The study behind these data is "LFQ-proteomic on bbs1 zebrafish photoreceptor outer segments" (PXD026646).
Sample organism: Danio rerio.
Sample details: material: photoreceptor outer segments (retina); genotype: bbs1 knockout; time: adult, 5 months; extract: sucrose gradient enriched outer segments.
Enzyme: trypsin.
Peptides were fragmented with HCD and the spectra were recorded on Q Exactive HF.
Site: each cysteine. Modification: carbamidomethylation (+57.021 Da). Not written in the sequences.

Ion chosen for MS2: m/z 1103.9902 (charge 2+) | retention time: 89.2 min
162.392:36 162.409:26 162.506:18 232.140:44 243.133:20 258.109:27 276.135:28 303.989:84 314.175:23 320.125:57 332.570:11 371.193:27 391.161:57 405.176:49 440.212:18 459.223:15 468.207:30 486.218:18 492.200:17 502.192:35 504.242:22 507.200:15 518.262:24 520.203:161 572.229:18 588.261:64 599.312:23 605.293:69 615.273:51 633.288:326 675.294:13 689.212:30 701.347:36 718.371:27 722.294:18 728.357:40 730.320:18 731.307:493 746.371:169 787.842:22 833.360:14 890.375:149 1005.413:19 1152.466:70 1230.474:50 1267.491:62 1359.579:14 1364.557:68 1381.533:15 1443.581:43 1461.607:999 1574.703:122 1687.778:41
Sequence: DFGAEILPPDFDGTGPACDGR
Est. probability: 99%
Modifications: only the fixed ones; Molecular formula: C95H139N25O34S; Calculated monoisotopic mass: 2205.9637 Da; Precursor error: +1.0 ppm; Intensity explained: 84%; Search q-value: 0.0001; Protein's organism: Danio rerio; Observed mass: 2205.966 Da
Ion assignments: 1461.607: y14 | 731.307: y14 2+ | 633.288: b6 | 746.371: b7 | 520.203: b5 | 890.375: y9 | 1574.703: y15 | 1152.466: y11 | 605.293: a6 | 1364.557: y13 | 1267.491: y12 | 320.125: b3 | 391.161: b4 | 615.273: b6-H2O | 405.176: internal-FGAE | 232.140: y2 | 1443.581: y14-H2O | 1687.778: y16 | 728.357: b7-H2O | 502.192: b5-H2O | 276.135: internal-FGA | 258.109: internal-GAE | 371.193: internal-GAEI | 787.842: y15 2+ | 243.133: internal-EI | 1005.413: y10 | 722.294: y14-H2O 2+ | 507.200: y4 | 833.360: y8 | 675.294: y6